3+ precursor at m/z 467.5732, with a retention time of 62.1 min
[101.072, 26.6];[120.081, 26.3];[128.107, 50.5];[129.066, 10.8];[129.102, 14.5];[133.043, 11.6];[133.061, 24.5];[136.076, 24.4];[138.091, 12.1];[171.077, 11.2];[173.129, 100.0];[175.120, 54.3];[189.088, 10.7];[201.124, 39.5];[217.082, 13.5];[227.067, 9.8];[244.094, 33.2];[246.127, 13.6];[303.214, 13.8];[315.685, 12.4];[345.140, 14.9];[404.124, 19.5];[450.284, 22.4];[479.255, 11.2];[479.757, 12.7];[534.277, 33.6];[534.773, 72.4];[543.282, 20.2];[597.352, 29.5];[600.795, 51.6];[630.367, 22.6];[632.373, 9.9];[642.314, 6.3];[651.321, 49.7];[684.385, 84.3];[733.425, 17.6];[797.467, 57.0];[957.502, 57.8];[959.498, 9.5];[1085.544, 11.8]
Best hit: VTDQC(cam)LSFFKR
Assignment confidence: firm
Mods: carbamidomethylation on C5 | Precursor mass error: +4.2 ppm | Share of listed intensity explained: 77% | Cleavages seen: 10 of 10 | Protein match: Lysine-specific demethylase 2B (KDM2B, Q8NHM5) | Taxon: Homo sapiens | Neutral mass: 1399.698 Da | Order not fixed by the main ion series: none
Peak assignments: imm(Q) (101.07) | imm(F) (120.08) | imm(C(cam)) (133.04) | a(2) (173.13) | y(1) (175.12) | internal TD-CO (189.09) | b(2) (201.12) | internal TD (217.08) | internal DQ (244.09) | y(2) (303.21) | internal TDQ (345.14) | internal DQC(cam) (404.12) | y(3) (450.28) | y(7)²⁺ (479.26) | y(7)²⁺ iso1 (479.76) | y(8)-H2O²⁺ (534.28) | y(8)-NH3²⁺ (534.77) | y(8)²⁺ (543.28) | y(4) (597.35) | y(9)²⁺ (600.80) | y(10)-H2O²⁺ (642.31) | y(10)²⁺ (651.32) | y(5) (684.39) | y(6) (797.47) | y(7) (957.50)

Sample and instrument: This one is from Homo sapiens. Experimental condition: treatment: SP1 motif DNA; method: label-free; reduction/alkylation: DTT and iodoacetamide. Digestion was done with trypsin. The fragmentation method was HCD.